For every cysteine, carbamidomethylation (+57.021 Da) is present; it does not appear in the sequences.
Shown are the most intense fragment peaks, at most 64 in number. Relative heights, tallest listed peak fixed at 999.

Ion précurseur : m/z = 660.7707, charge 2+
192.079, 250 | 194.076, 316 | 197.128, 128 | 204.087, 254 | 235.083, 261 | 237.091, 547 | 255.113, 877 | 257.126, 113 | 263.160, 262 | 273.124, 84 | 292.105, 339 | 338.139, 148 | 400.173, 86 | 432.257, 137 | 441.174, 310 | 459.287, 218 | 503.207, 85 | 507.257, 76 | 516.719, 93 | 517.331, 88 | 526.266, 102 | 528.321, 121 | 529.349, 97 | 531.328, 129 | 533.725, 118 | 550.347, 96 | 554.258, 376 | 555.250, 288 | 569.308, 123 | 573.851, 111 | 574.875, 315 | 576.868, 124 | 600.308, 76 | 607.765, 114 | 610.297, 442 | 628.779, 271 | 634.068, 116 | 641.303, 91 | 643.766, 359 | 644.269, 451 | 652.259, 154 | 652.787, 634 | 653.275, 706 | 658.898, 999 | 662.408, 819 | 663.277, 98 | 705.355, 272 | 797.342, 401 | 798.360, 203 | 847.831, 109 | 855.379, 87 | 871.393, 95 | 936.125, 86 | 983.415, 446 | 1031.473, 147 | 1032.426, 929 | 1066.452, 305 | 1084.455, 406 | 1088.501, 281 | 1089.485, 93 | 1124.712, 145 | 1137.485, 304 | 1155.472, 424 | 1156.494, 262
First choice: SSEHINEGETAM(+15.99)
Assignment confidence: 99%
Not ruled out: nothing close
Modified residues: oxidation on M12 | Precursor error: -2.4 ppm | Backbone bonds with an ion: 5 of 11 | Protein match: Basigin (BSG, P35613) | Termini: one end was not made by the enzyme
Fragment assignments: 237.091 is y2, 983.415 is b9, 1084.455 is b10, 797.342 is b7, 554.258 is b5, 441.174 is b4, 1066.452 is b10-H2O, 1137.485 is b11-H2O, 628.779 is precursor-CH4SO^2, 652.259 is precursor-NH3^2, 338.139 is y3, 533.725 is b10-H2O^2, 526.266 is a5

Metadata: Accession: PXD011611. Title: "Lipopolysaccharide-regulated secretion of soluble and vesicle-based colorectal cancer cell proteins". The biological material was derived from Homo sapiens. Sample details: health: colorectal cancer. The digest was prepared with trypsin. These are HCD spectra acquired on Q Exactive.